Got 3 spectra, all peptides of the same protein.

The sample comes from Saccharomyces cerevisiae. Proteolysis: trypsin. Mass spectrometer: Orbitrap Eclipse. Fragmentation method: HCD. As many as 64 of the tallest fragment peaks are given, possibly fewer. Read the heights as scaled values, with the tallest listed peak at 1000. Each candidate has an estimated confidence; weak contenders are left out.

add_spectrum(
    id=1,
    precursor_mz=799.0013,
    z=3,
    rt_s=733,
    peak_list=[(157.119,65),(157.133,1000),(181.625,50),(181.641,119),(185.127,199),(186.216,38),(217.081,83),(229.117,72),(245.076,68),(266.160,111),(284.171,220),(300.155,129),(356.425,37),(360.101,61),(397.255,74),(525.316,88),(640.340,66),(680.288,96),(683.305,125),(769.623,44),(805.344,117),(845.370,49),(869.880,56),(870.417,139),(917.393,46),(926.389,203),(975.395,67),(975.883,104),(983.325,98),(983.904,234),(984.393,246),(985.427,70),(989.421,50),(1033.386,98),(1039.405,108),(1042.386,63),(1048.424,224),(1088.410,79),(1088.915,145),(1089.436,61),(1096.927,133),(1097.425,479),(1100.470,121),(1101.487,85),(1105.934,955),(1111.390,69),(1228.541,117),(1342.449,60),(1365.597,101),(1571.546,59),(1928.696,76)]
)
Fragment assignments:
157.133  a_2
185.127  b_2
217.081  DT internal
229.117  ID internal
245.076  DE internal
266.160  y_2-H2O
284.171  y_2
300.155  b_3
360.101  DED internal
397.255  y_3
525.316  y_4
640.340  y_5
683.305  y_11^2
926.389  y_15^2
975.395  y_16-NH3^2
983.904  y_16^2
1048.424  y_17^2
1096.927  y_18-H2O^2
1097.425  y_18-NH3^2
1105.934  y_18^2
1228.541  y_10
1365.597  y_11
Top hit: AIDEDNENEHQDDTEDQIHK - very strong

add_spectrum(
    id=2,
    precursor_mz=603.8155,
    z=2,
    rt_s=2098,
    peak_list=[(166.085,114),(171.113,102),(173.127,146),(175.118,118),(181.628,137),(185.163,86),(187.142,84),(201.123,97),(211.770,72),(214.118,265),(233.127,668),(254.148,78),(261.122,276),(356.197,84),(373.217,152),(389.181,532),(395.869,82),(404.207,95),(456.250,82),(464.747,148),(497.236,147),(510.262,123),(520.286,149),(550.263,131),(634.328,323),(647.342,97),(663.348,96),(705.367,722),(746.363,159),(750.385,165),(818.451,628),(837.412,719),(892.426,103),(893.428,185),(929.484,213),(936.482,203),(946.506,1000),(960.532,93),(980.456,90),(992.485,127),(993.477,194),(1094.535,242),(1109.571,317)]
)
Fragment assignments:
175.118  y_1
233.127  a_2
261.122  b_2
373.217  y_3
389.181  b_3
464.747  y_8-H2O^2
520.286  y_4
634.328  y_5
705.367  y_6
818.451  y_7
929.484  y_8-NH3
946.506  y_8
1109.571  y_9
Top hit: PYQIANFPTR - very strong

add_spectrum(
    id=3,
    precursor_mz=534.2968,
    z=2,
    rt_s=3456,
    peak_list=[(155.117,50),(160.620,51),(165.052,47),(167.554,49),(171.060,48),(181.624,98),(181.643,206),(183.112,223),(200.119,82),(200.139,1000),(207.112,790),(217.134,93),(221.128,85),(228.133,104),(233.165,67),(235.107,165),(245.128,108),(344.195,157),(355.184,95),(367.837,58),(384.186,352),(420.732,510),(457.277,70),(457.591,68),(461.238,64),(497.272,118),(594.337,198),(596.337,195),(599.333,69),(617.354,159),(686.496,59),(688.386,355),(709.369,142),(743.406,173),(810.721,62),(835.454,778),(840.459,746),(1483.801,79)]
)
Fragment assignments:
200.139  a_2
217.134  PF-CO internal
228.133  b_2
245.128  PF internal
344.195  PFV internal
384.186  y_3
420.732  y_7^2
457.277  LPFV internal
497.272  y_4
594.337  PFVLH internal
596.337  y_5
743.406  y_6
840.459  y_7
Top hit: NLPFVLHDL - very strong

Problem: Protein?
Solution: Sterol esterase TGL1 (TGL1, P34163).

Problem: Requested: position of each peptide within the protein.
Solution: NLPFVLHDL (130-138), PYQIANFPTR (345-354), AIDEDNENEHQDDTEDQIHK (495-514).

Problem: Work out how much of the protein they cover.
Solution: Coverage 7% (39/548 residues).